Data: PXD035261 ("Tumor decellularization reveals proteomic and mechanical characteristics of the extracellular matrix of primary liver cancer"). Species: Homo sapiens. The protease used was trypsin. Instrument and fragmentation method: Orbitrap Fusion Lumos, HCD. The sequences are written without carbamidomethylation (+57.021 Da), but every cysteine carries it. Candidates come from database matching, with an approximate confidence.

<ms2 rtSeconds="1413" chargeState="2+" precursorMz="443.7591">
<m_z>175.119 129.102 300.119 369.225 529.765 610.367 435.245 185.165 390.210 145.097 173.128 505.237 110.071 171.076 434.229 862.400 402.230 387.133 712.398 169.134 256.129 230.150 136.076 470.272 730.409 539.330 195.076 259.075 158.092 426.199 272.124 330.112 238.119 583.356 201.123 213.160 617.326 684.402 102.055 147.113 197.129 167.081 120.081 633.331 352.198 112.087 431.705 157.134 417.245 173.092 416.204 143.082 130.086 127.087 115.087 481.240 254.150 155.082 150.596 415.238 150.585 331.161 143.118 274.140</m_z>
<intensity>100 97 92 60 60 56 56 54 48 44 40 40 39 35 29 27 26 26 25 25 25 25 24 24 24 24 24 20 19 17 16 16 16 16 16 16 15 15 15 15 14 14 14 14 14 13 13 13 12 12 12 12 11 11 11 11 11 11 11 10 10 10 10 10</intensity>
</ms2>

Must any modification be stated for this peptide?
Modifications to report: none.

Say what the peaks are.
175.119 -> y1, 417.245 -> y3, 617.326 -> y5, 730.409 -> y6, 470.272 -> b4, 583.356 -> b5, 712.398 -> b6, 158.092 -> y1-NH3, 684.402 -> a6, 435.245 -> precursor-NH3²⁺, 102.055 -> E immonium, 112.087 -> R-NH3 immonium

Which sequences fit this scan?
RLAELER
Confidence in the match: very likely